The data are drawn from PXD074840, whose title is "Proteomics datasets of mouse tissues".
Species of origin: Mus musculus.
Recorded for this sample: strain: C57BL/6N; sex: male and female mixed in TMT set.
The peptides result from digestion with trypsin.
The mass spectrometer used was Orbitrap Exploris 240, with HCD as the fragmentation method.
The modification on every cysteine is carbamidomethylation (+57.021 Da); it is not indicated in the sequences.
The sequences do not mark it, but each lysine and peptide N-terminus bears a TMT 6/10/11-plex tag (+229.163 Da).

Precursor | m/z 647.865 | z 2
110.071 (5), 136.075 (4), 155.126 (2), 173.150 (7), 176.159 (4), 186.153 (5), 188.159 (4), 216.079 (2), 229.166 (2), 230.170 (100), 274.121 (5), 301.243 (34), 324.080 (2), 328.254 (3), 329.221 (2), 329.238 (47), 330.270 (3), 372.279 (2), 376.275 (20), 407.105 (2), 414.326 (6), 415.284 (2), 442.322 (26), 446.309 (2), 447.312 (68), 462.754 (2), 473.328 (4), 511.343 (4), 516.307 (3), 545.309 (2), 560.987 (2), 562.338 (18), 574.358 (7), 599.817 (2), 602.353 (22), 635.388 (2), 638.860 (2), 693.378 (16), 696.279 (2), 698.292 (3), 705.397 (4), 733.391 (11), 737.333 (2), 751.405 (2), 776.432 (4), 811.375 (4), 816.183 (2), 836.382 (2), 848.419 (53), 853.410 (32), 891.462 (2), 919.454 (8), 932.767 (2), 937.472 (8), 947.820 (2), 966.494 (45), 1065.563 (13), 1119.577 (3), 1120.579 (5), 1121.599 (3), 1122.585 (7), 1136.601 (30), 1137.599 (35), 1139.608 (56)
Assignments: y1 = 376.275; y2 = 447.312; y3 = 562.338; y4 = 693.378; y5 = 853.410; y6 = 966.494; b1 = 329.238; b2 = 442.322; b3 = 602.353; b4 = 733.391; b5 = 848.419; b6 = 919.454; y3-NH3 = 545.309; y5-NH3 = 836.382; a1 = 301.243; a2 = 414.326; a3 = 574.358; a4 = 705.397; a6 = 891.462; precursor-H2O++ = 638.860; internal LC = 274.121; internal CMD = 407.105; intact tag = 230.170
Leading candidate: VLCMDAK
Confidence in the match: 0.99
PTMs: only the fixed ones
Theoretical neutral mass: 1293.7191 Da
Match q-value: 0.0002
Protein match: Succinate--CoA ligase [ADP-forming] subunit beta, mitochondrial (Sucla2, Q9Z2I9)
Position in protein: 268-274
Taxon: Mus musculus
Residues the ladder does not order: none